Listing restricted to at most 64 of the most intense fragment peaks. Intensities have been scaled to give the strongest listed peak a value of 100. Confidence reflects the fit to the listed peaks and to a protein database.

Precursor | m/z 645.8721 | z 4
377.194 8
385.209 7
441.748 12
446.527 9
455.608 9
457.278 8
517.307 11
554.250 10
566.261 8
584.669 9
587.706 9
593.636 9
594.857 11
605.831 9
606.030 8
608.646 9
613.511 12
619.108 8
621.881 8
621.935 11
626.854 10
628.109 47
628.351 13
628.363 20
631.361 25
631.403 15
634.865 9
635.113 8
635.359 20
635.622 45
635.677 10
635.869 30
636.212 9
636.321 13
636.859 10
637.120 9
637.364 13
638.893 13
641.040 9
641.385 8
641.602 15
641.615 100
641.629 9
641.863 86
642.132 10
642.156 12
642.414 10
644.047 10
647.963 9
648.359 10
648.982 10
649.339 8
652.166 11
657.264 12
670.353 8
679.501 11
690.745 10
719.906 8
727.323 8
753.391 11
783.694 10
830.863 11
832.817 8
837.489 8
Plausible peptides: {"GARREQALLSQELWRRLLGRTA": 0.90}
PTMs: none
Chemical formula: C111H190N40O31
Monoisotopic mass: 2579.4521 Da
Precursor error: +2.8 ppm
Cleavages seen: 6 of 21
From protein: Hydroxyproline dehydrogenase (Prodh2, Q8VCZ9)
Location: 435-456
Protein's organism: Mus musculus
Stretches of unproven order: G1-Q6, L9-Q11, L13-L17, L18-A22
What each peak is:
517.307  y5
628.363  y16^3
385.209  b7^2
441.748  b8^2
605.831  b11^2
670.353  b12^2
641.615  parent-NH3^4
641.863  parent-NH3^4 13C

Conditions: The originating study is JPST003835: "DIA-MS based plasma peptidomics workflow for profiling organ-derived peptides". The sample derives from Mus musculus. Measurement was carried out with no protease digestion. Which instrument? timsTOF HT.